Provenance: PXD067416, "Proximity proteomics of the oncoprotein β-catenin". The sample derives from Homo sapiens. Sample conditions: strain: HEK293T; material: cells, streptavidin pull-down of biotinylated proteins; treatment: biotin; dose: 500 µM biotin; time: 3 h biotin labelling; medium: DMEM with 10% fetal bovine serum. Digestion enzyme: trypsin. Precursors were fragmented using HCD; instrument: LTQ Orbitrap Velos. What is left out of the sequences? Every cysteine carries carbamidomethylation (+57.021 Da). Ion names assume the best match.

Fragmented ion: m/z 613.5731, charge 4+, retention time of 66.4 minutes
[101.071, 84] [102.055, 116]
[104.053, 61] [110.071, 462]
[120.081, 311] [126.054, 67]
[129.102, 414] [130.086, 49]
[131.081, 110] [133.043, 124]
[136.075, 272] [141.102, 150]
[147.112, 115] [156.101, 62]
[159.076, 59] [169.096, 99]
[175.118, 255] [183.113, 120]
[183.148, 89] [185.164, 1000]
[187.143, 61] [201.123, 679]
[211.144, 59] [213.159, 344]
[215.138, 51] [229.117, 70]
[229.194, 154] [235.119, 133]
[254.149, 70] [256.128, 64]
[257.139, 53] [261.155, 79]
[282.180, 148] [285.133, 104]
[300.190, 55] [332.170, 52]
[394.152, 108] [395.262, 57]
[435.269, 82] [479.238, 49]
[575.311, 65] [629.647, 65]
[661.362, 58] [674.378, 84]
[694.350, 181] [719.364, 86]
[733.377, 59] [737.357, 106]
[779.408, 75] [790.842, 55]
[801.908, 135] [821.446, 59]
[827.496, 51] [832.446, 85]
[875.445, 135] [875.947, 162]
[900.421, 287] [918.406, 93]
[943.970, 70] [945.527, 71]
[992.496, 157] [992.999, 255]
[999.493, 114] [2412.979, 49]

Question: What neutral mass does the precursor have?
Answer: Using (m/z − 1.00728) × 4, the mass is 2450.263 Da.

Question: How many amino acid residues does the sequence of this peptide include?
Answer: It contains 21 residues.

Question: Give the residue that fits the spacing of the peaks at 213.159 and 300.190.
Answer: The residue mass of serine (S) is 87.032, which matches the gap of 87.031.

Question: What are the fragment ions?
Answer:
101.07 Q immonium
102.06 E immonium
110.07 H immonium
120.08 F immonium
175.12 y(1)
185.16 a(2)
213.16 b(2)
256.13 SAP internal
282.18 b(3)-H2O
300.19 b(3)
332.17 PPH internal
435.27 y(3)
479.24 PPHF internal
629.65 y(15)^3+
661.36 y(5)
694.35 y(17)^3+
733.38 y(12)^2+
801.91 y(13)^2+
875.45 y(14)^2+
875.95 y(14)^2+ iso1
943.97 y(15)^2+
992.50 y(16)^2+
993.00 y(16)^2+ iso1

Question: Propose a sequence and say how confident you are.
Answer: VLSAPPHFHFGQTNRTPEFLR (confident)

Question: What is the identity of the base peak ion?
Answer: At m/z 185.164 the ion is a(2), which denotes the first 2 residues (VL), charge 1+, minus CO.

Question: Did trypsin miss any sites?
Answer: The peptide has 1, after R15.

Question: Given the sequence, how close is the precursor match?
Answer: Theoretical m/z 613.5725; mass error +1.0 ppm.

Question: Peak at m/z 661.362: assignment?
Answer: The peak at m/z 661.362 is y(5): the last 5 residues (PEFLR), charge 1+.